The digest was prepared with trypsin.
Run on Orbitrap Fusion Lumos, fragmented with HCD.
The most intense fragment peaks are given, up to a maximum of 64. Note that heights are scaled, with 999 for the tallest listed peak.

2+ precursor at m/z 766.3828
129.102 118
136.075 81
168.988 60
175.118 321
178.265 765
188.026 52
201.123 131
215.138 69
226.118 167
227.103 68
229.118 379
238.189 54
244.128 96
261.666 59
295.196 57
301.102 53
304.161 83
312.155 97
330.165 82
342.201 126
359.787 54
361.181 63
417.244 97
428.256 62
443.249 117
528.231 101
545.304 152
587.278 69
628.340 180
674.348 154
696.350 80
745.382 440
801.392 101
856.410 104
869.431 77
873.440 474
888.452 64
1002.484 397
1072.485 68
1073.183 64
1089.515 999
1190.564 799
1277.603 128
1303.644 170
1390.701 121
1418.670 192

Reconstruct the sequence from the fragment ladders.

The neutral mass is 1530.751 Da for the 2+ precursor at m/z 766.3828.

y ladder as read from the C-terminus, with water plus a proton (19.018) as the base:
y1 175.118: +156.100 = R
y2 304.161: +129.043 = E
y3 417.244: +113.083 = L/I
y4 545.304: +128.060 = Q
y5 674.348: +129.044 = E
y6 745.382: +71.034 = A
y7 873.440: +128.058 = Q
y8 1002.484: +129.044 = E
y9 1089.515: +87.031 = S
y10 1190.564: +101.049 = T
y11 1303.644: +113.080 = L/I
y12 1418.670: +115.026 = D
Remainder from the last y ion to MH+: 113.09 = L/I

b-ion series, N-terminus onward, starting at 1.007 (a proton):
b2 229.118: +228.111 = a gap that fits D + L/I, or E + V, or M + P (order open)
b3 342.201: +113.083 = L/I
b4 443.249: +101.048 = T

Record: peptide IDLTSEQAEQLER, matched; mass 1530.753 Da, calculated. The steps do not tell L from I, so the letters chosen there are not shown by the ladders.

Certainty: 99%
Peak annotations:
1089.515,y9
1190.564,y10
873.440,y7
745.382,y6
1002.484,y8
229.118,b2
175.118,y1
1418.670,y12
1303.644,y11
674.348,y5
545.304,y4
201.123,a2
342.201,b3
443.249,b4
856.410,y7-NH3
417.244,y3
312.155,int(DLT-H2O)
304.161,y2
330.165,int(DLT)
215.138,int(LT)
1072.485,y9-NH3